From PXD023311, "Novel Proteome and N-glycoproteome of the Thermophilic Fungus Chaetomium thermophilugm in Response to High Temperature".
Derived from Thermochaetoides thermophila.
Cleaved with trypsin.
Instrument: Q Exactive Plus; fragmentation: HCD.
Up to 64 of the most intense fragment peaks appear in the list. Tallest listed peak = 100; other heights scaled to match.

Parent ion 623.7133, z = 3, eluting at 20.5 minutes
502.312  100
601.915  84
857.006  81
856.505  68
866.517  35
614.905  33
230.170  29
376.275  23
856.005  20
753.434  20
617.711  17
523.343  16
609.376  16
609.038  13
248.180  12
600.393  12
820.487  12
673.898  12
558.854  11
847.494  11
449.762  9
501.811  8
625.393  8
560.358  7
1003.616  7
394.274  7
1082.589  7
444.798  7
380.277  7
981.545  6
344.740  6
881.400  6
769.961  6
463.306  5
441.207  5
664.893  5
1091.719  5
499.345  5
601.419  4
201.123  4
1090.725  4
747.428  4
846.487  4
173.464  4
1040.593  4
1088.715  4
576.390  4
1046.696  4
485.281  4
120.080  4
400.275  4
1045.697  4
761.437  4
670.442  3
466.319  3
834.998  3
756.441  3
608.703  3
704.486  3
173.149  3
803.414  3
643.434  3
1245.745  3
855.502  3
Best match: [TMT6plex]-TK[TMT6plex]VTDIETFK[TMT6plex] (very strong)
Modified residues: a TMT 6/10/11-plex tag on the N-terminus, a TMT 6/10/11-plex tag on K2 and a TMT 6/10/11-plex tag on K10
Calculated mass: 1868.1228 Da
Mass error: -2.5 ppm
Backbone bonds with an ion: 9 of 9
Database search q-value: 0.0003
Protein: Elongation factor Tu (CTHT_0065730, G0SGB5)
Location: 299-308
Taxon: Chaetomium thermophilum
Stretches of unproven order: none
Fragment annotation: y1 at 376.275; y2 at 523.343; y4 at 753.434; y5 at 866.517; y6 at 981.545; y7 at 1082.589; y9++ at 769.961; b2++ at 344.740; b3++ at 394.274; b4++ at 444.798; b5 at 1003.616; b5++ at 502.312; b6++ at 558.854; b7 at 1245.745; b8++ at 673.898; b9++ at 747.428; b8-H2O++ at 664.893; prec-H2O+++ at 617.711; imm. F at 120.080; tag ion at 230.170